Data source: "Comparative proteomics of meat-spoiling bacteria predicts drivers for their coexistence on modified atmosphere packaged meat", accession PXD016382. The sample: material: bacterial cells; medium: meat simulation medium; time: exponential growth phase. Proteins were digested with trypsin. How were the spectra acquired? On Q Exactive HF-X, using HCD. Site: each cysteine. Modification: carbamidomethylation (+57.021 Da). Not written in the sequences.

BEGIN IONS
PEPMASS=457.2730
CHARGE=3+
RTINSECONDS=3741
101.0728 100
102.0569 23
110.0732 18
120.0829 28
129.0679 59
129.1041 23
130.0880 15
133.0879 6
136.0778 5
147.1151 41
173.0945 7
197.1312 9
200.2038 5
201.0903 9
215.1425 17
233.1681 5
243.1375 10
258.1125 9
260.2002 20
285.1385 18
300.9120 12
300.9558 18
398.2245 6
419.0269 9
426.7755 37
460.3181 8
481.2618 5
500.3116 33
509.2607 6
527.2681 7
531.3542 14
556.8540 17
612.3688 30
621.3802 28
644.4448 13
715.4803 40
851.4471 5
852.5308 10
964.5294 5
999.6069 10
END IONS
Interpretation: GAEIFHALASILK
Est. probability: 0.99
Calculated monoisotopic mass: 1368.7765 Da
Precursor mass error: +15.0 ppm
From protein: Enolase (eno, A0A1D2K5L8)
Species: Brochothrix thermosphacta
Precursor neutral mass: 1368.797 Da
Peptide ends: one end was not made by the enzyme
Order not shown by the fragments: G1-A2, S10-I11
Matched peaks: 147.1151 y(1)+, 260.2002 y(2)+, 460.3181 y(4)+, 531.3542 y(5)+, 644.4448 y(6)+, 715.4803 y(7)+, 426.7755 y(8)++, 999.6069 y(9)+, 500.3116 y(9)++, 556.8540 y(10)++, 621.3802 y(11)++, 129.0679 b(2)+, 258.1125 b(3)+, 129.1041 y(1)-H2O+, 130.0880 y(1)-NH3+, 612.3688 y(11)-H2O++, 101.0728 a(2)+, 173.0945 internal-AE-CO, 201.0903 internal-AE, 215.1425 internal-EI-CO, 243.1375 internal-EI, 285.1385 internal-FH, 398.2245 internal-IFH, 527.2681 internal-EIFH, 102.0569 imm(E), 110.0732 imm(H), 120.0829 imm(F)